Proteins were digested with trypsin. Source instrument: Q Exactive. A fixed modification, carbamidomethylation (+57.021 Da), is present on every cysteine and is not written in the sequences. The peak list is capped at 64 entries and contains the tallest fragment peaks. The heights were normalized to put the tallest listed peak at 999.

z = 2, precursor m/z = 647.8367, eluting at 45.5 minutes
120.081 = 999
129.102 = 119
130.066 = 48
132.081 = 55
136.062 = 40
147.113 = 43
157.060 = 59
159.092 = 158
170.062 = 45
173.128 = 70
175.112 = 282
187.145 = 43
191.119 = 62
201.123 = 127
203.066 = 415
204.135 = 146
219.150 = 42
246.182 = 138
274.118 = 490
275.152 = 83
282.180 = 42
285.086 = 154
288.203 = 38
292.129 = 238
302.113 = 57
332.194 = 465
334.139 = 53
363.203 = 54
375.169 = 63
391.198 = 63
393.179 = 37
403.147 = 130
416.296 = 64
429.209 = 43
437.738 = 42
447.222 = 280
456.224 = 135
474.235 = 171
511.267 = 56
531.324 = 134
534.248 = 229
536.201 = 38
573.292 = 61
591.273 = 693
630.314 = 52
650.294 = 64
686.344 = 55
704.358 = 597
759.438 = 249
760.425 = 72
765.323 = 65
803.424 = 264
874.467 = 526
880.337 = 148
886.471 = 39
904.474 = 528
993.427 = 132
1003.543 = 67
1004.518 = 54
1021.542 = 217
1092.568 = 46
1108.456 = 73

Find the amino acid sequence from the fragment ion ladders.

In neutral form, the 2+ precursor at m/z 647.8367 has a mass of 1293.659 Da.

Beginning at water plus a proton (19.018), read the y ions from the C-terminus:
y1 147.113: +128.095 = K
y2 204.135: +57.022 = G
y ion 332.194: +128.059 = maybe Q, or A + G; order not shown
y ion 447.222: +115.028 = a gap consistent with D
y ion 534.248: +87.026 = S
y ion 591.273: +57.025 = G
y ion 704.358: +113.085 = L/I
y ion 803.424: +99.066 = V
y ion 904.474: +101.050 = T
y ion 1003.543: +99.069 = V
Step from the last y ion to MH+: 291.12 = maybe Q + Y; order not shown

b ions read from the N-terminal end; the starting point is a proton (1.007):
b ion 292.129: +291.122 = maybe Q + Y; order not shown
b ion 391.198: +99.069 = V

Reading, N- to C-terminus: [291.122]VTVLGS[115.028][128.059]GK (unresolved stretches are given as masses). L = Leu or Ile.

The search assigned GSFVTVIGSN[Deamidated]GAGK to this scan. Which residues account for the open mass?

- GSF: calculated 291.122, observed 291.122
- N[Deamidated]: calculated 115.027, observed 115.028
- GA: calculated 128.059, observed 128.059
The whole peptide comes to 1293.656 Da, against 1293.659 measured.

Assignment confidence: 99%
What each peak is: 120.081 [imm(F)] | 129.102 [y1-18] | 147.113 [y1] | 173.128 [VT-28 internal] | 201.123 [VT internal] | 203.066 [SN[Deamidated] internal] | 204.135 [y2] | 274.118 [b3-18] | 292.129 [b3] | 332.194 [y4] | 363.203 [a4] | 391.198 [b4] | 447.222 [y5] | 474.235 [b5-18] | 534.248 [y6] | 591.273 [y7] | 686.344 [y8-18] | 704.358 [y8] | 803.424 [y9] | 886.471 [y10-18] | 904.474 [y10] | 1003.543 [y11]